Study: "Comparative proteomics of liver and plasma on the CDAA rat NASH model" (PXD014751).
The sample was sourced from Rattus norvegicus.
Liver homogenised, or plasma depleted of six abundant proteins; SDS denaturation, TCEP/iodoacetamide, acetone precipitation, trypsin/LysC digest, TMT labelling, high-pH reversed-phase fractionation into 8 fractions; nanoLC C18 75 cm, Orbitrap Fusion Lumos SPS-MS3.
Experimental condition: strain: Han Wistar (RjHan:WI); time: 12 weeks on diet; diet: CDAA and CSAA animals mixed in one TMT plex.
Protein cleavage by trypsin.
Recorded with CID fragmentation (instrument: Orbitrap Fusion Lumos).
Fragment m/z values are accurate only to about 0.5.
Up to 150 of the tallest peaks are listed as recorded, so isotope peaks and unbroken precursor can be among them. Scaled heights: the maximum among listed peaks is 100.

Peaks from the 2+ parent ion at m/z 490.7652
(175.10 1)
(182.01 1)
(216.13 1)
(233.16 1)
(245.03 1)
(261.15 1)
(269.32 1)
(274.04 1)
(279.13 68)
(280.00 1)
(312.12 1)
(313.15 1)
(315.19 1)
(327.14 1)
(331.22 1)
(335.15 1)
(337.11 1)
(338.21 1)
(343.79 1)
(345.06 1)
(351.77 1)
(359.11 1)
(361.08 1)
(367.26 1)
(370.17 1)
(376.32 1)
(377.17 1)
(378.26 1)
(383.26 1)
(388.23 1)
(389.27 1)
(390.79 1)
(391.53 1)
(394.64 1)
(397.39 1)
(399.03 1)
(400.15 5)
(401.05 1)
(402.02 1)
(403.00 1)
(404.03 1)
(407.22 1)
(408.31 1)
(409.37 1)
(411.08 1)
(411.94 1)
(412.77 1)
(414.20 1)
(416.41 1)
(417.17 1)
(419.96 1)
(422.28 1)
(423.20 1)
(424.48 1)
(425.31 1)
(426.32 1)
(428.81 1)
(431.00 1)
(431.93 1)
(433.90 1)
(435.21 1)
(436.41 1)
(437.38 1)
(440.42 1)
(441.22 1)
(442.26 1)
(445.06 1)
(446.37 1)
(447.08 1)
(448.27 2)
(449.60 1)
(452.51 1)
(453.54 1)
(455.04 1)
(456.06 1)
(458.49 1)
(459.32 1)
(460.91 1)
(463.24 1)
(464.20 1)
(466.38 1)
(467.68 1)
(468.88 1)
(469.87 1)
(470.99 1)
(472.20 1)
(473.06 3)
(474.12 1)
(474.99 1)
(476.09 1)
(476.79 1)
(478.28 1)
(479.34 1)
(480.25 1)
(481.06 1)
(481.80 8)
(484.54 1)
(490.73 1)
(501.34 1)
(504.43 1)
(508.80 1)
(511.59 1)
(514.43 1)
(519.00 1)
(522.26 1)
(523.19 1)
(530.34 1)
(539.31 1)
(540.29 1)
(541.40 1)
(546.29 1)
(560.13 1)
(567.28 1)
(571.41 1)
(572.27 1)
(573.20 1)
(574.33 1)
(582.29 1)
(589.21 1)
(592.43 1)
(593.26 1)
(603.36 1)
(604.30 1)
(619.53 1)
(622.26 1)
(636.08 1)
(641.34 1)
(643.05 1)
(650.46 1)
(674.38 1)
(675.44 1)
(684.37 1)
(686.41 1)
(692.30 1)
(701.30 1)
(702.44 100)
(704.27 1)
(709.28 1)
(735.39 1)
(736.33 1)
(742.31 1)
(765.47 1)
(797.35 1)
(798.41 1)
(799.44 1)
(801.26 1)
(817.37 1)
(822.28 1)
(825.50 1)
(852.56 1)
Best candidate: (+229.16)-SAASGVPY (confidence 0.70)
Fragment matches: 279.13: y2 | 702.44: b6 | 481.80: precursor-H2O++